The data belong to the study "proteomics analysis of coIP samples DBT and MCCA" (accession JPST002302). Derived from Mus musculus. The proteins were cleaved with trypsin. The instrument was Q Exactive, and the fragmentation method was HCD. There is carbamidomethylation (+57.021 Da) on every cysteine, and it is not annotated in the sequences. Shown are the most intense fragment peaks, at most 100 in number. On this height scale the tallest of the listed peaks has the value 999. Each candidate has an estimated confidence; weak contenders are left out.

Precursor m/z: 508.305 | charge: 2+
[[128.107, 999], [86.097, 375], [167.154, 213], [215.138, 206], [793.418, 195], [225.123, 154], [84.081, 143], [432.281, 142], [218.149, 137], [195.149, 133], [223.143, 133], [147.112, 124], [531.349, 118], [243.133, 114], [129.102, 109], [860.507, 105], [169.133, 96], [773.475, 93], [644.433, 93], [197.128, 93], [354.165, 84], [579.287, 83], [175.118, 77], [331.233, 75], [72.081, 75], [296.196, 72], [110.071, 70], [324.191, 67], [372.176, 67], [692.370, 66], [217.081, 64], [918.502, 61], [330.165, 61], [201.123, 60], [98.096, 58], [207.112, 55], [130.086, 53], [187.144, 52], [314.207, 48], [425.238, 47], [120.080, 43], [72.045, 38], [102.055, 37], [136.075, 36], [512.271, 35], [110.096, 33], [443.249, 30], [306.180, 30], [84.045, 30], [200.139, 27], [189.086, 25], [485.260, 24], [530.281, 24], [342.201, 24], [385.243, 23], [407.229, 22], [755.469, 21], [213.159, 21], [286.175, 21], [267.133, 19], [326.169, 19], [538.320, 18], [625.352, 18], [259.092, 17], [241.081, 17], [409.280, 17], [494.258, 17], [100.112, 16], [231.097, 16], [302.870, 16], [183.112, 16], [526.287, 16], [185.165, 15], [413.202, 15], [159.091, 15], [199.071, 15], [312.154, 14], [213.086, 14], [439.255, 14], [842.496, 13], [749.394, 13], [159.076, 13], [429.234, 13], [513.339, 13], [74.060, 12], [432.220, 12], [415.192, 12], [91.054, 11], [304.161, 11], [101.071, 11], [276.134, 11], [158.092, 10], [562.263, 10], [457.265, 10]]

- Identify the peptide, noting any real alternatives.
  (+42.01)-LSEIVTLAK
Estimated probability: 90%

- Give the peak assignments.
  [(147.112, "y1"), (218.149, "y2"), (331.233, "y3"), (432.281, "y4"), (531.349, "y5"), (644.433, "y6"), (773.475, "y7"), (860.507, "y8"), (243.133, "b2"), (372.176, "b3"), (485.260, "b4"), (129.102, "y1-H2O"), (130.086, "y1-NH3"), (200.139, "y2-H2O"), (201.123, "y2-NH3"), (314.207, "y3-NH3"), (513.339, "y5-H2O"), (755.469, "y7-H2O"), (842.496, "y8-H2O"), (225.123, "b2-H2O"), (354.165, "b3-H2O"), (128.107, "a1"), (215.138, "a2"), (457.265, "a4"), (185.165, "internal-IV-CO"), (189.086, "internal-SE-CO"), (199.071, "internal-SE-H2O"), (213.159, "internal-IV"), (217.081, "internal-SE"), (286.175, "internal-TLA"), (312.154, "internal-SEI-H2O"), (324.191, "internal-EIV-H2O"), (330.165, "internal-SEI"), (342.201, "internal-EIV"), (385.243, "internal-VTLA"), (429.234, "internal-SEIV"), (443.249, "internal-EIVT"), (72.081, "V immonium"), (74.060, "T immonium"), (84.045, "E-H2O immonium"), (84.081, "K-NH3 immonium"), (86.097, "L/I immonium"), (102.055, "E immonium")]

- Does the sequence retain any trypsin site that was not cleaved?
  The peptide contains none.

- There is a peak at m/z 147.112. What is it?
  The annotation at m/z 147.112 is y1, which stands for the last residue (K), charge 1+.

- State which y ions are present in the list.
  y1, y2, y3, y4, y5, y6, y7 and y8.

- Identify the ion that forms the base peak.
  m/z 128.107 is a1: the first residue (L), charge 1+, minus CO.